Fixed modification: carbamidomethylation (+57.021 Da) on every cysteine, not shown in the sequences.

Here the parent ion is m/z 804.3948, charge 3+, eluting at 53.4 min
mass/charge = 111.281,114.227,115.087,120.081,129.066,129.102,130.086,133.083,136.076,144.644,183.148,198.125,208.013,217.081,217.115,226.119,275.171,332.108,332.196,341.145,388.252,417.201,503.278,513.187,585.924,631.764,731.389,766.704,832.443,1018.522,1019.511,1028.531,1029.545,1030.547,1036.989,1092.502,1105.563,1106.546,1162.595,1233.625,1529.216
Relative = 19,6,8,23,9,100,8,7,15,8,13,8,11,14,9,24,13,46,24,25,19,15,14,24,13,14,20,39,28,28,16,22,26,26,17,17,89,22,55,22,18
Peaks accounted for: 275.171 (y2 +QK); 388.252 (y3 +L); 503.278 (y4 +D); 731.389 (y6 +VE); 832.443 (y7 +T); 1018.522 (y8 +W); 1105.563 (y9 +S); 1233.625 (y10 +K); 1036.989 (y17++); 129.102 (y1-H2O); 130.086 (y1-NH3); 1092.502 (y18-NH3++); 183.148 (a2); 341.145 (internal-PQD); 120.081 (F immonium); 136.076 (Y immonium)
Plausible peptides:
1. IPQDGDYEFLKSWTVEDLQK, probability 90%
Modifications: none | Calculated mass: 2410.1693 Da | Mass error: -2.8 ppm | Share of listed intensity explained: 48% | Cleavages seen: 9 of 19 | Species: Homo sapiens | Order taken from the database: I1-Q3, D4-L10, V15-E16, Q19-K20

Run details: organism=Homo sapiens. The peptides result from digestion with trypsin. Frag. method: HCD.